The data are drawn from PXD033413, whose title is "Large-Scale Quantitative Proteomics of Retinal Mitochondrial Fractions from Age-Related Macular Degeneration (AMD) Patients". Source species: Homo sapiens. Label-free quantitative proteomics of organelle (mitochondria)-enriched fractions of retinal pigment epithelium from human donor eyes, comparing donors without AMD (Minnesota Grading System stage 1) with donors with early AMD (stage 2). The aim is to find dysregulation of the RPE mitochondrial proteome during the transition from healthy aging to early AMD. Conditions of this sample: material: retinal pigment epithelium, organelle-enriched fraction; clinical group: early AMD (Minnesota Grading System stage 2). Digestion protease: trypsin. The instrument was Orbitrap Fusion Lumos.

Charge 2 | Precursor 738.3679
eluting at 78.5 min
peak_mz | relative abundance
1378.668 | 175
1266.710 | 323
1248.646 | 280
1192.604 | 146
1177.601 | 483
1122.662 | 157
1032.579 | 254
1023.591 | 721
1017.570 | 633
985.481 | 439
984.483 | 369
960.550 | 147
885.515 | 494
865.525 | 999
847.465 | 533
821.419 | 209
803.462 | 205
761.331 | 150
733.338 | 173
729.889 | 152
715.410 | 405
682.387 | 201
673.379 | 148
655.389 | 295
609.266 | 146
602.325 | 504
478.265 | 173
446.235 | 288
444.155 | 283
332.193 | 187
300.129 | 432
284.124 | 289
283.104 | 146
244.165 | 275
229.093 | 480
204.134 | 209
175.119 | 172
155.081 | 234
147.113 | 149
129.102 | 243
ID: PGEC(cam)FGLLGVNGAGK
P(correct): 99%
Error: -1.8 ppm | Bond coverage: 11 of 14 | Cleavage: one end was not made by the enzyme | Stretches of unproven order: G6-L7, G9-V10, G12-A13
Interpreted peaks:
* 147.11 = y1
* 204.13 = y2
* 332.19 = y4
* 446.24 = y5
* 602.33 = y7
* 715.41 = y8
* 885.52 = y10
* 1032.58 = y11
* 1192.60 = y12
* 1378.67 = y14
* 155.08 = b2
* 284.12 = b3
* 444.16 = b4
* 761.33 = b7
* 129.10 = y1-H2O
* 733.34 = a7
* 300.13 = int(NGAG)